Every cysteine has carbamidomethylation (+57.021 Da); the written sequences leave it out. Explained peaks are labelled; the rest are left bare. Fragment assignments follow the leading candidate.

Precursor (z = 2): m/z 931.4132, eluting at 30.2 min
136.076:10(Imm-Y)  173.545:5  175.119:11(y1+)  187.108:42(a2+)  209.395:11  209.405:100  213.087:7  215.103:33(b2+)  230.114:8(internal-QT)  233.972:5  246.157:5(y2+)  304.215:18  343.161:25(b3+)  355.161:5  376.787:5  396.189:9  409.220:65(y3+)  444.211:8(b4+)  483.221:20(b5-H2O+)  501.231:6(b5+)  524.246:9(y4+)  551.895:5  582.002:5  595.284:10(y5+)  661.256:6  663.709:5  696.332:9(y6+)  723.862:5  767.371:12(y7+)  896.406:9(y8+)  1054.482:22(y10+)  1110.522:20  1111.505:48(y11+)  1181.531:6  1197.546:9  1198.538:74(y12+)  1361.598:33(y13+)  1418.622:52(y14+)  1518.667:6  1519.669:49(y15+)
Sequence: DVQTGYSGGTEATAN(+0.98)YAR - confident, 99%
Modifications: deamidation on N15 | Monoisotopic mass: 1860.8126 Da | Precursor error: -0.4 ppm | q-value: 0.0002 | Taxon: Synechocystis sp. | Neutral mass: 1860.812 Da | Order taken from the database: D1-V2, G9-T10

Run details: Sample species: Synechocystis sp. PCC 6803 substr. GT-I. Sample conditions: strain: PCC 6803 substrain GT-I; material: cells; medium: BG-11; setting: turbidostat photobioreactor, artificial day-night light regime, 7% CO2. The enzyme used for digestion was trypsin. Spectra were recorded on Q Exactive HF using HCD fragmentation.